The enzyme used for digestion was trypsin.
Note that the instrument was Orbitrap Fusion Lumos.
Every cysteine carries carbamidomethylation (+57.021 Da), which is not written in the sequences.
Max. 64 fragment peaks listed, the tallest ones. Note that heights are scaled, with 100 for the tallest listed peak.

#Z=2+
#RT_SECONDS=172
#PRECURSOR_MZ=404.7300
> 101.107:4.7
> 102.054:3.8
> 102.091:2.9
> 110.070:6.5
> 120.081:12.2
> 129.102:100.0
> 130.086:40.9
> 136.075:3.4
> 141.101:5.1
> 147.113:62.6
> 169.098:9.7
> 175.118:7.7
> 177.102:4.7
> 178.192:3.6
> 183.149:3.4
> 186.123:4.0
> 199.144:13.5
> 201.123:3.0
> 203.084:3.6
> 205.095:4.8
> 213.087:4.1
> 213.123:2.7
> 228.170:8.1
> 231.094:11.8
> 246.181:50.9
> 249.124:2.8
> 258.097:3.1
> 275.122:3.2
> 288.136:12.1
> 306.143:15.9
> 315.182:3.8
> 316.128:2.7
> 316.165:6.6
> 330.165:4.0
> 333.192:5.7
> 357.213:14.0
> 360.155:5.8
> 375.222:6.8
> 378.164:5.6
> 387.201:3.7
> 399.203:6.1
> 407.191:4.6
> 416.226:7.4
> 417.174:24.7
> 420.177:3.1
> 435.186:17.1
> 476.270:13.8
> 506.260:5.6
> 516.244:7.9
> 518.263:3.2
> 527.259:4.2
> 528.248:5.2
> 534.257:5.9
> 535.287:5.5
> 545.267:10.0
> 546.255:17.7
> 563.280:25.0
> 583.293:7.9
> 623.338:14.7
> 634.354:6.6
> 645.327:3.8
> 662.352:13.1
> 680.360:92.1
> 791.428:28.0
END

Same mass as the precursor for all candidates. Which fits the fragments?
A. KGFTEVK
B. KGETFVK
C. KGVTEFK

A - KGFTEVK. Number of matched b and y ions: 10 for A, 7 for B and 5 for C.

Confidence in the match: 99%
Peak labels: [(147.113, "y1+"), (246.181, "y2+"), (375.222, "y3+"), (476.270, "y4+"), (623.338, "y5+"), (680.360, "y6+"), (186.123, "b2+"), (333.192, "b3+"), (563.280, "b5+"), (662.352, "b6+"), (129.102, "y1-H2O+"), (130.086, "y1-NH3+"), (228.170, "y2-H2O+"), (357.213, "y3-H2O+"), (169.098, "b2-NH3+"), (315.182, "b3-H2O+"), (316.165, "b3-NH3+"), (416.226, "b4-H2O+"), (545.267, "b5-H2O+"), (546.255, "b5-NH3+"), (645.327, "b6-NH3+"), (101.107, "a1+"), (535.287, "a5+"), (634.354, "a6+"), (177.102, "int GF-CO"), (205.095, "int GF"), (249.124, "int FT"), (288.136, "int GFT-H2O"), (306.143, "int GFT"), (330.165, "int TEV"), (360.155, "int FTE-H2O"), (378.164, "int FTE"), (435.186, "int GFTE"), (102.054, "immonium E"), (120.081, "immonium F")]